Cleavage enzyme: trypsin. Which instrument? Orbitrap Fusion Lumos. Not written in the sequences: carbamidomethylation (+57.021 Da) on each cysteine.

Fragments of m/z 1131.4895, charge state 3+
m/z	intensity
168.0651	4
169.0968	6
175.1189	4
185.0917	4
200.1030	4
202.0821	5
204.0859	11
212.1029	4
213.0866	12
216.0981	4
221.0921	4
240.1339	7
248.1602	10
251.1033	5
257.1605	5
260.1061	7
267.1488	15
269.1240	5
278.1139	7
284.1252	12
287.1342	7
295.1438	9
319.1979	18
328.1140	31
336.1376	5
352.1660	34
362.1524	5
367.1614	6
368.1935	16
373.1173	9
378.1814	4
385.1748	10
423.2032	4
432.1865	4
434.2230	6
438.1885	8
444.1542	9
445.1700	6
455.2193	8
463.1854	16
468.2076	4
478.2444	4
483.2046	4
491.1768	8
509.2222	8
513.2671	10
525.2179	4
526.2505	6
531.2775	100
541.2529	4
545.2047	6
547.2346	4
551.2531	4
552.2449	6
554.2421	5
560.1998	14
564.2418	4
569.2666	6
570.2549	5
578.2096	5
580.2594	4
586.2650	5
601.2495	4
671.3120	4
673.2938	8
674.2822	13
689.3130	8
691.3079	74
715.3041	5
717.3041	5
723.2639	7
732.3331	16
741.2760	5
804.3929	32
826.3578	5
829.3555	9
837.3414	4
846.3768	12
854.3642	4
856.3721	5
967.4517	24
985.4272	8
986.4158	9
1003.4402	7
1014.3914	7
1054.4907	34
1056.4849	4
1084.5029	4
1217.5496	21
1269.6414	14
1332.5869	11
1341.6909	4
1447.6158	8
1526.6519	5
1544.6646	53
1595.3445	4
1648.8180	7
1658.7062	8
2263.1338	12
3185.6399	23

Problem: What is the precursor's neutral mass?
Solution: The m/z less the proton mass (1.00728), all multiplied by 3, is 3391.447 Da.

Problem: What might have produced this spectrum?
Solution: FFGMAYGTQPAAQSNYNPDDYSYLCPDATK
Match confidence: 99%

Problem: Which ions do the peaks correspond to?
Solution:
mz,ion
169.0968,int. PA
185.0917,int. PD-CO
200.1030,int. AQ
202.0821,int. SN
212.1029,int. NP
213.0866,int. PD
216.0981,int. QS
221.0921,int. YG
240.1339,int. PAA
248.1602,y2
251.1033,int. YS
260.1061,int. GMA
267.1488,a2
269.1240,int. GTQ-H2O
278.1139,int. NY
284.1252,int. PDA
287.1342,int. GTQ
295.1438,b2
319.1979,y3
328.1140,int. PDD
336.1376,int. FGM
352.1660,b3
368.1935,int. QPAA
373.1173,int. CPD
385.1748,int. PDAT
434.2230,y4
444.1542,int. CPDA
483.2046,b4
491.1768,int. PDDY
513.2671,y5-H2O
526.2505,a5
531.2775,y5
554.2421,b5
569.2666,int. PAAQSN
578.2096,int. PDDYS
673.2938,y6-H2O
674.2822,y6-NH3
689.3130,a6
691.3079,y6
715.3041,y12-H2O 2+
717.3041,b6
741.2760,int. PDDYSY
804.3929,y7
967.4517,y8
985.4272,b9-H2O
986.4158,b9-NH3
1003.4402,b9
1054.4907,y9
1217.5496,y10
1332.5869,y11
1447.6158,y12
1526.6519,y13-H2O
1544.6646,y13
1658.7062,y14

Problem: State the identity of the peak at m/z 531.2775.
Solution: m/z 531.2775 is due to y5, that is, the last 5 residues (PDATK), charge 1+.